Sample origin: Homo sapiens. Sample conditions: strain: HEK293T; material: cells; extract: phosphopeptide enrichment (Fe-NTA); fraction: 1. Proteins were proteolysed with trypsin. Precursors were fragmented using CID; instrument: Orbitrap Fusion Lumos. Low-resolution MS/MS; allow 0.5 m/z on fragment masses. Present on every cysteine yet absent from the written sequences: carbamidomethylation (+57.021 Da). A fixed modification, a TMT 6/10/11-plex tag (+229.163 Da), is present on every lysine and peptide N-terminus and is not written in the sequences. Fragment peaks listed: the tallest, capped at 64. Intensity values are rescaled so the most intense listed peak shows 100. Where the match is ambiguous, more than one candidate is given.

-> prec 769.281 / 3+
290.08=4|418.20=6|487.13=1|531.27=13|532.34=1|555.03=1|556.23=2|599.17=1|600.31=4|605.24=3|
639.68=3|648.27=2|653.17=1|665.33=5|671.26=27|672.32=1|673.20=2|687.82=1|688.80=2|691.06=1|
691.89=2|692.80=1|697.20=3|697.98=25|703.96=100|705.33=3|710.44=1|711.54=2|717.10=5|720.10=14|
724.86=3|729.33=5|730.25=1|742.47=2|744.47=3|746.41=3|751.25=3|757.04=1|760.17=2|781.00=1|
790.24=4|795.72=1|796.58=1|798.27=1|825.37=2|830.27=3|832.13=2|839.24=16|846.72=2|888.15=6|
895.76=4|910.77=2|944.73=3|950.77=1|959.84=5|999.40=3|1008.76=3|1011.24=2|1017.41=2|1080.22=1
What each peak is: 290.08: y2 | 418.20: y3 | 531.27: y4 | 532.34: y4 iso1 | 600.31: b3 | 605.24: b8-H3PO4++ | 729.33: b4 | 730.25: b4 iso1 | 746.41: b10-H3PO4++ | 839.24: b12-H3PO4++ | 888.15: b12++ | 895.76: b13-H3PO4++ | 944.73: b13++ | 959.84: b14-H3PO4++ | 999.40: y8 | 1008.76: b14++ | 1011.24: b6 | 1017.41: b15-H3PO4++
Top hit: QEIES[Phospho]DS[Phospho]ES[Phospho]DGELQDR (highly likely)
Formula: C79[13C]4H136N22[15N]O47P3 | Monoisotopic mass: 2304.8276 Da | Explained intensity: 26% | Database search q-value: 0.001